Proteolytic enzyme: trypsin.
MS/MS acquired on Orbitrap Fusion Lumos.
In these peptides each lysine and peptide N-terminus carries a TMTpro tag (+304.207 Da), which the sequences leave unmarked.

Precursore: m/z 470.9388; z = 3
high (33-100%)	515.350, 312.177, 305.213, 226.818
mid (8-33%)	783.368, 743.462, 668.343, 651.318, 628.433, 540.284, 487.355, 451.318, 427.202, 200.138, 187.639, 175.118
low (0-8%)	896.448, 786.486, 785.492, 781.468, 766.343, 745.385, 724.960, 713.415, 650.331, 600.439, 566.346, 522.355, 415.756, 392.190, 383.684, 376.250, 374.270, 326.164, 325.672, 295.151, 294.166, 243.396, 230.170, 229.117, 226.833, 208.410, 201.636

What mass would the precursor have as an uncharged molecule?
1409.795 Da, which is the difference m/z − 1.00728 multiplied by 3.

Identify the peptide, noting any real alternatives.
- PLLDQIDHR - very high, 99%

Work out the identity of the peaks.
175.118 [y(1)] | 229.117 [internal LD] | 294.166 [y(2)-H2O] | 295.151 [y(2)-NH3] | 305.213 [whole tag] | 312.177 [y(2)] | 325.672 [y(5)-H2O(2+)] | 326.164 [y(5)-NH3(2+)] | 374.270 [a(1)] | 392.190 [y(6)(2+)] | 427.202 [y(3)] | 487.355 [a(2)] | 515.350 [b(2)] | 540.284 [y(4)] | 600.439 [a(3)] | 628.433 [b(3)] | 650.331 [y(5)-H2O] | 651.318 [y(5)-NH3] | 668.343 [y(5)] | 743.462 [b(4)] | 766.343 [y(6)-NH3] | 783.368 [y(6)] | 896.448 [y(7)]

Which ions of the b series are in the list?
b2, b3 and b4.

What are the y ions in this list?
y1, y2, y3, y4, y5, y6 and y7.

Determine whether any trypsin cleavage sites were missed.
Zero missed sites.